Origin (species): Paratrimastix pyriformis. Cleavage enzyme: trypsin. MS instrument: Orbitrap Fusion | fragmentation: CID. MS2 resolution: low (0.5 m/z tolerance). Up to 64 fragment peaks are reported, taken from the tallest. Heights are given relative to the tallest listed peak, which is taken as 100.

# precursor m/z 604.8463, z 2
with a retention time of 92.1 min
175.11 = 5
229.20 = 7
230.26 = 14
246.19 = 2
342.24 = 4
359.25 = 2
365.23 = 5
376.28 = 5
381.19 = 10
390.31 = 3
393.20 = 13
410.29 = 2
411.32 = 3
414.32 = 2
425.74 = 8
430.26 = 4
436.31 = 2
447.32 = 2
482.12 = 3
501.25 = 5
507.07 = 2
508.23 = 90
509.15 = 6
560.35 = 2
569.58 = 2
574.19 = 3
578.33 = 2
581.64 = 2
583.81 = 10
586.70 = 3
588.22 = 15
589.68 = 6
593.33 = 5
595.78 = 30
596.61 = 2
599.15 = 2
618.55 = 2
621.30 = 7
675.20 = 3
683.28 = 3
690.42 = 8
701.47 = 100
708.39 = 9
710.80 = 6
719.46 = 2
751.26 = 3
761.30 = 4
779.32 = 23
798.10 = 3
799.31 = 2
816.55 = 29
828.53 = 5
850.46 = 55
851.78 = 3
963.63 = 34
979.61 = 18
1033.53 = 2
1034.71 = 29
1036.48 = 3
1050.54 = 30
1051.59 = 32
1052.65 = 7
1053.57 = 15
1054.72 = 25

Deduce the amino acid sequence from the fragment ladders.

For the precursor at m/z 604.8463 in charge state 2+, the neutral mass is 1207.678 Da.

y series read C-terminus first; origin at water plus a proton (19.018):
y1 175.11: +156.09 = R
y2 246.19: +71.08 = A
y3 359.25: +113.06 = L/I
y4 430.26: +71.01 = A
y5 501.25: +70.99 = A
y6 588.22: +86.97 = S
y7 701.47: +113.25 = L/I
y8 816.55: +115.08 = D
Delta (MH+ - last y): 392.14 = Y with the terminal +229.16

With a proton (1.007) as the starting point, the b ladder from the N-terminus reads:
b1 393.20: +392.19 = Y with the terminal +229.16
b2 508.23: +115.03 = D
b3 621.30: +113.07 = L/I
b4 708.39: +87.09 = S
b5 779.32: +70.93 = A
b6 850.46: +71.14 = A
b7 963.63: +113.17 = L/I
b8 1034.71: +71.08 = A
What is left from the last b ion to MH+ less water: 155.96 = R

Assigned peptide (tmt)-YDLSAALAR, theoretical mass 1207.676 Da. Telling L from I takes more than these masses.

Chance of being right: 0.99
Marked peaks:
y1 +R: 175.11
y2 +A: 246.19
y3 +L: 359.25
y4 +A: 430.26
y5 +A: 501.25
y6 +S: 588.22
y7 +L: 701.47
y8 +D: 816.55
b1 +(tmt)-Y: 393.20
b2 +D: 508.23
b3 +L: 621.30
b4 +S: 708.39
b5 +A: 779.32
b6 +A: 850.46
b7 +L: 963.63
b8 +A: 1034.71
y2-17: 229.20
y7-18: 683.28
b4-18: 690.42
b5-18: 761.30
a1: 365.23
a3: 593.33
p-18^2+: 595.78
b2 iso1: 509.15